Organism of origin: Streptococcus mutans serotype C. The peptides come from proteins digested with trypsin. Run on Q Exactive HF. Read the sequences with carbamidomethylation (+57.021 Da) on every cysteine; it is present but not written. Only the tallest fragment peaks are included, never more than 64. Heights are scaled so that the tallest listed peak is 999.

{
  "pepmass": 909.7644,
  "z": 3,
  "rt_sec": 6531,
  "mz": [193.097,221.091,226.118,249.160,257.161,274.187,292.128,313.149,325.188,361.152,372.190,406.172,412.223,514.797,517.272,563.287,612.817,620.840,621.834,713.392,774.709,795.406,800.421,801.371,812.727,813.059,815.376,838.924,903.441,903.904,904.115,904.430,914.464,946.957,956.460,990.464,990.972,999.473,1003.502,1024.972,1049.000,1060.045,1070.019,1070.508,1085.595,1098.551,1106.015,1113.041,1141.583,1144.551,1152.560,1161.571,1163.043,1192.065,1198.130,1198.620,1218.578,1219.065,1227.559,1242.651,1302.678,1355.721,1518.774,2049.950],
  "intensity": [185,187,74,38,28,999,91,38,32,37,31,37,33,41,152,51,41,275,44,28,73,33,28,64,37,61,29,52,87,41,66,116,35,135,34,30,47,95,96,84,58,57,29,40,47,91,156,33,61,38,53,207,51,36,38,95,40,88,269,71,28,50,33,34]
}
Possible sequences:
#1 GYANPQVSGYLGVWVPVGAAADQDVR, carrying a calcium ion in place of two protons (+37.947 Da) at an undetermined site	low, 40%
#2 anything else	low, 60%
Labelled peaks: 193.097 a2+, 221.091 b2+, 226.118 PQ internal, 257.161 y2-NH3+, 274.187 y2+, 292.128 b3+, 325.188 PQV internal, 372.190 y3-NH3+, 406.172 b4+, 517.272 y4+, 812.727 y23+++, 813.059 y23+++ M+1, 946.957 y18-H2O++, 990.464 y19-H2O++, 990.972 y19-H2O++ M+1, 999.473 y19++, 1049.000 y20++, 1113.041 y21++, 1152.560 y22-H2O++, 1161.571 y22++, 1218.578 y23++